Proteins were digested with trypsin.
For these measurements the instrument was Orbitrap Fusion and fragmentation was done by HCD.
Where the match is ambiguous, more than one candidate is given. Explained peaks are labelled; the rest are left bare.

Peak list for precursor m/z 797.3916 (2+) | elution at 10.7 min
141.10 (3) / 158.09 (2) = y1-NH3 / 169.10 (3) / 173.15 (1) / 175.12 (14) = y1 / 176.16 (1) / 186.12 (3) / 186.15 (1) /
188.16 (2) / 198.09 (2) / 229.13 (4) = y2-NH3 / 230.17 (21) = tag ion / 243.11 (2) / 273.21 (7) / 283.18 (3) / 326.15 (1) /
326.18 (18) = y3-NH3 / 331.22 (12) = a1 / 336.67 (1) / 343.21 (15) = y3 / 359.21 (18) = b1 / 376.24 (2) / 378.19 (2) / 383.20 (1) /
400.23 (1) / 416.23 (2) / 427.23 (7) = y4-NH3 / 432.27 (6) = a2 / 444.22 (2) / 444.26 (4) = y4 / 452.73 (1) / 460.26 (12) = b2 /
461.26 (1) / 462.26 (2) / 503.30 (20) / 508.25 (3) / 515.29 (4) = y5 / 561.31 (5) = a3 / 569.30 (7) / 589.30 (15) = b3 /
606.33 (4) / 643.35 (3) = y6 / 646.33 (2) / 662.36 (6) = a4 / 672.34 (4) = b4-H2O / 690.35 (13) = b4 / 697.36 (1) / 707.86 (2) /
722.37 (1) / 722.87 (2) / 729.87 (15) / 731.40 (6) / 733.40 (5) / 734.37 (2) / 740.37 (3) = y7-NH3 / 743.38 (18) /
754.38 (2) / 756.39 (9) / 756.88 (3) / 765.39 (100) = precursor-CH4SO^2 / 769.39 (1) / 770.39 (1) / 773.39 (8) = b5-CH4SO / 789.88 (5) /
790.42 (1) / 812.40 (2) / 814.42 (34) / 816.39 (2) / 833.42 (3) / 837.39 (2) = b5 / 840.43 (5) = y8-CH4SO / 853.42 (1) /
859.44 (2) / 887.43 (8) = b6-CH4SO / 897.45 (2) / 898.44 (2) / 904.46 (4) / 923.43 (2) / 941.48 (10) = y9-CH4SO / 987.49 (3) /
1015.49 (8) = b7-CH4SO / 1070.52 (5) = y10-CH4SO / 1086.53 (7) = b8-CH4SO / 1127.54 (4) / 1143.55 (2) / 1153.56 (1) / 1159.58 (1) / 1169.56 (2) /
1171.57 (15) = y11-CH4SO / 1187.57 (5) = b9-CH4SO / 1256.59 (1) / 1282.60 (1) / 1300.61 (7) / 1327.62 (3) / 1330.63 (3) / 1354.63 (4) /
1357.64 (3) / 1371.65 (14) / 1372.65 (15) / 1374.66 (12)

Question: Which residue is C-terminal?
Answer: That is arginine (R).

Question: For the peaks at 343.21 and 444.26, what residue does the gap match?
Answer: The difference is 101.05, which corresponds to threonine (T), residue mass 101.05.

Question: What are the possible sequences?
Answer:
1) [TMT6plex]-ETETM[Oxidation]NQATPAR	99%

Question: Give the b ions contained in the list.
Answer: b1, b2, b3, b4 and b5.

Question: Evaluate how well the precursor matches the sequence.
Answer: Error in ppm: +1.2 (calculated m/z 797.3906).